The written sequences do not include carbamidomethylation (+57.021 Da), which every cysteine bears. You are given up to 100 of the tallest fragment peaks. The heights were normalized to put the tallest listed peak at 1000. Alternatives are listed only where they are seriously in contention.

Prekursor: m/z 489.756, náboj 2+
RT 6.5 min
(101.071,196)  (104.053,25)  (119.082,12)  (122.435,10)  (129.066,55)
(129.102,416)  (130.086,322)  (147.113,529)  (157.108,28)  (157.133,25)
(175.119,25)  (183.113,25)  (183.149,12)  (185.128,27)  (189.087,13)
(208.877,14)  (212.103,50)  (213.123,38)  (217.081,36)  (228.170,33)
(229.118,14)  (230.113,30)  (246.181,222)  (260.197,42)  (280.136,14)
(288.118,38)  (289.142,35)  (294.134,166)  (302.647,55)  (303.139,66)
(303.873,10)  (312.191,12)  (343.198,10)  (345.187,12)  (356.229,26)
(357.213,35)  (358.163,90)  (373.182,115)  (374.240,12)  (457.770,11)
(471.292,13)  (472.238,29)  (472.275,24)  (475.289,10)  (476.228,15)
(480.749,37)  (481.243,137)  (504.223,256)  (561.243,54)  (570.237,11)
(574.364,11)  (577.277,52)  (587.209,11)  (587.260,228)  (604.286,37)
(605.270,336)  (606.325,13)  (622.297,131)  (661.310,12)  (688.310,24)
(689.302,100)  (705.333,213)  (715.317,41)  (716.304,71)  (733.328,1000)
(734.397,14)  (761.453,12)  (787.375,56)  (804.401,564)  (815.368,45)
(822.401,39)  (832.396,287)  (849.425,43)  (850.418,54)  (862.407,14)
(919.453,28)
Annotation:
147.113	y1 +K
246.181	y2 +V
374.240	y3 +Q
475.289	y4 +T
606.325	y5 +M
822.401	y7 +SE
373.182	b3 +RSE
504.223	b4 +M
605.270	b5 +T
303.139	b5^2
733.328	b6 +Q
832.396	b7 +V
129.102	y1-H2O
130.086	y1-NH3
228.170	y2-H2O
356.229	y3-H2O
357.213	y3-NH3
587.260	b5-H2O
294.134	b5-H2O^2
715.317	b6-H2O
716.304	b6-NH3
358.163	b6-H2O^2
815.368	b7-NH3
345.187	a3
476.228	a4
577.277	a5
705.333	a6
804.401	a7
480.749	precursor-H2O^2
481.243	precursor-NH3^2
189.087	internal SE-CO
212.103	internal TQ-H2O
217.081	internal SE
230.113	internal TQ
101.071	imm Q
104.053	imm M
Possible identities:
  RSEMTQVK, 99%
Mods: none | Theoretical neutral mass: 977.4964 Da | Share of listed intensity explained: 83% | Bond coverage: 6 of 7 | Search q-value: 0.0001 | Protein's organism: Homo sapiens | Neutral mass: 977.497 Da

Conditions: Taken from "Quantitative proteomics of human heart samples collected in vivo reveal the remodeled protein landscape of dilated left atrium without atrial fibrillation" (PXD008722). In terms of species, the sample is from Homo sapiens. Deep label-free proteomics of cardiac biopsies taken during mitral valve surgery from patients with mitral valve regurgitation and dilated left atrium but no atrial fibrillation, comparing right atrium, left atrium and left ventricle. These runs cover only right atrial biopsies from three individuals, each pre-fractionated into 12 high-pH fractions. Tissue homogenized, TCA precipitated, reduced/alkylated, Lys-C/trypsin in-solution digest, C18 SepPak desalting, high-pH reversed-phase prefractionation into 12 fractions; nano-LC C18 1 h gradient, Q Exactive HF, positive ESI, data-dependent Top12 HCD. Experimental condition: material: right atrium biopsy; clinical group: mitral valve regurgitation; fraction: 10. The digestion used trypsin. The experiment used HCD for fragmentation.